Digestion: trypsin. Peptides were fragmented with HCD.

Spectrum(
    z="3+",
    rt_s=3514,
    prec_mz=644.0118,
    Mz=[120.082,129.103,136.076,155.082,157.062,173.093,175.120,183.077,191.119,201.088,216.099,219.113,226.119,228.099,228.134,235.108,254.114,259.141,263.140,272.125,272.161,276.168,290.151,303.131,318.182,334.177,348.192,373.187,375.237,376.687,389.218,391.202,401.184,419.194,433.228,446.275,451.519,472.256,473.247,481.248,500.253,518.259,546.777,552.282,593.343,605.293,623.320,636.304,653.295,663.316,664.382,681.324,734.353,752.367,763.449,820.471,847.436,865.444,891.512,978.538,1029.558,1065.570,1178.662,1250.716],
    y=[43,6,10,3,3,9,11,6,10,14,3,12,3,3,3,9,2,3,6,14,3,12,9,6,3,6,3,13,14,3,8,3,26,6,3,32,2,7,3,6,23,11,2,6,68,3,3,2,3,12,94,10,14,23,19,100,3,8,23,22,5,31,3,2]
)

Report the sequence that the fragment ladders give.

The 3+ precursor ion, m/z 644.0118, has neutral mass 1929.014 Da.

y series, reading in from the C-terminus, initial value water plus a proton (19.018):
y1 175.120: +156.102 = R
y2 276.168: +101.048 = T
y3 375.237: +99.069 = V
y4 446.275: +71.038 = A
y5 593.343: +147.068 = F
y6 664.382: +71.039 = A
y7 763.449: +99.067 = V
y8 820.471: +57.022 = G
y9 891.512: +71.041 = A
y10 978.538: +87.026 = S
y11 1065.570: +87.032 = S
y12 1178.662: +113.092 = L/I
MH+ - last y ion: 751.36 = a gap that this step does not resolve

Starting from a proton (1.007), the b series reads from the N-terminus:
b2 201.088: +200.081 = possibly A + E (order not shown)
b3 272.125: +71.037 = A
b4 419.194: +147.069 = F
b5 518.259: +99.065 = V
b6 681.324: +163.065 = Y
b7 752.367: +71.043 = A
b8 865.444: +113.077 = L/I

From these steps alone: (200.081 Da)AFVYALSSAGVAFAVTR. Leu and Ile weigh the same, so both are written L.

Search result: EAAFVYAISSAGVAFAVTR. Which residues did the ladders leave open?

200.081: EA, 200.080 by calculation
The whole peptide comes to 1929.000 Da, against 1929.014 measured.

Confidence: 0.99
Peak labels: 120.08 imm. F; 136.08 imm. Y; 173.09 a2; 175.12 y1; 183.08 b2-18; 191.12 AF-28 internal; 201.09 b2; 216.10 SAG internal; 219.11 AF internal; 228.13 AGV internal; 235.11 YA internal; 254.11 b3-18; 259.14 y2-17; 263.14 VY internal; 272.13 b3; 272.16 AIS internal; 276.17 y2; 290.15 AAF internal; 303.13 SSAG internal; 318.18 AFV internal; 334.18 VYA internal; 348.19 YAI internal; 375.24 y3; 389.22 AAFV internal; 391.20 a4; 401.18 b4-18; 419.19 b4; 446.28 y4; 481.25 AFVY internal; 500.25 b5-18; 518.26 b5; 593.34 y5; 663.32 b6-18; 664.38 y6; 681.32 b6; 734.35 b7-18; 752.37 b7; 763.45 y7; 820.47 y8; 847.44 b8-18; 865.44 b8; 891.51 y9; 978.54 y10; 1065.57 y11; 1178.66 y12